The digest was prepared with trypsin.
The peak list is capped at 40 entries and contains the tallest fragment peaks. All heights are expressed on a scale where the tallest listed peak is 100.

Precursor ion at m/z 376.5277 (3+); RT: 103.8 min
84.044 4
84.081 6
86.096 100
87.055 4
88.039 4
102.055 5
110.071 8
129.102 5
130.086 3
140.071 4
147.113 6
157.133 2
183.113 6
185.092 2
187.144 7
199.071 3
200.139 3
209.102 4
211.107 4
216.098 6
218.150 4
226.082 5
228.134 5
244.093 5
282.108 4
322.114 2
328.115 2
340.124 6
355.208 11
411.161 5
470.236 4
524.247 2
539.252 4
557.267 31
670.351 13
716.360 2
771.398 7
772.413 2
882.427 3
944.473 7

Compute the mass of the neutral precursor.
The neutral mass is 1126.561 Da, from (m/z − 1.00728) × 3.

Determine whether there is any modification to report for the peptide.
No, none to report.

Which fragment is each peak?
y(1) +K 147.113
y(2) +A 218.150
y(3) +H 355.208
y(4) +D 470.236
y(5) +S 557.267
y(6) +L 670.351
y(7) +T 771.398
b(2) +LN 228.134
y(1)-H2O 129.102
y(1)-NH3 130.086
y(5)-H2O 539.252
y(8)-H2O 882.427
b(2)-NH3 211.107
a(2) 200.139
int. HA 209.102
int. NE-CO 216.098
int. NE-H2O 226.082
int. NE 244.093
int. SDH-H2O 322.114
int. SDH 340.124
int. SDHA 411.161
imm E-H2O 84.044
imm K-NH3 84.081
imm L/I 86.096
imm N 87.055
imm D 88.039
imm E 102.055
imm H 110.071

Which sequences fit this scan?
- LNETLSDHAK [99%]

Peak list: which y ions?
y1, y2, y3, y4, y5, y6 and y7.

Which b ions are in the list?
b2.